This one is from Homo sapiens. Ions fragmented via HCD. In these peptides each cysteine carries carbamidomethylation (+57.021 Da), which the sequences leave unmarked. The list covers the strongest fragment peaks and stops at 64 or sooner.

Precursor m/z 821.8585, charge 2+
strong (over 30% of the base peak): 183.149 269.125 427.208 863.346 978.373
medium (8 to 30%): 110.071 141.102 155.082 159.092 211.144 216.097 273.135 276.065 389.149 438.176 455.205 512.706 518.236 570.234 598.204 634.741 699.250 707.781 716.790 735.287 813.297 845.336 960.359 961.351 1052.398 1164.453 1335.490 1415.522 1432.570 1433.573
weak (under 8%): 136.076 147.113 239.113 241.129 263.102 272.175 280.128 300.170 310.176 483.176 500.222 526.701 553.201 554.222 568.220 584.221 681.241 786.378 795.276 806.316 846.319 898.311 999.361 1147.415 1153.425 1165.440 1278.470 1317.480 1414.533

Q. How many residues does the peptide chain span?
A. The peptide is 15 residues long.

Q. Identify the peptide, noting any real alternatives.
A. PIPGNWN(+0.98)GAGCHTNF (confidence 0.99)

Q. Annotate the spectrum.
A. [(280.13, "y2"), (518.24, "y4"), (735.29, "y6"), (863.35, "y8"), (978.37, "y9"), (1164.45, "y10"), (1432.57, "y13"), (716.79, "y13(2+)"), (211.14, "b2"), (263.10, "y2-NH3"), (500.22, "y4-H2O"), (845.34, "y8-H2O"), (846.32, "y8-NH3"), (960.36, "y9-H2O"), (961.35, "y9-NH3"), (1147.42, "y10-NH3"), (707.78, "y13-H2O(2+)"), (183.15, "a2"), (155.08, "internal PG"), (216.10, "internal TN"), (239.11, "internal HT"), (269.13, "internal PGN"), (455.21, "internal PGNW"), (570.23, "internal PGNWN(+0.98)"), (110.07, "H immonium"), (159.09, "W immonium"), (1433.57, "y13+i")]

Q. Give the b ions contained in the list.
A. b2.

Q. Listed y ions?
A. y2, y4, y6, y8, y9, y10 and y13.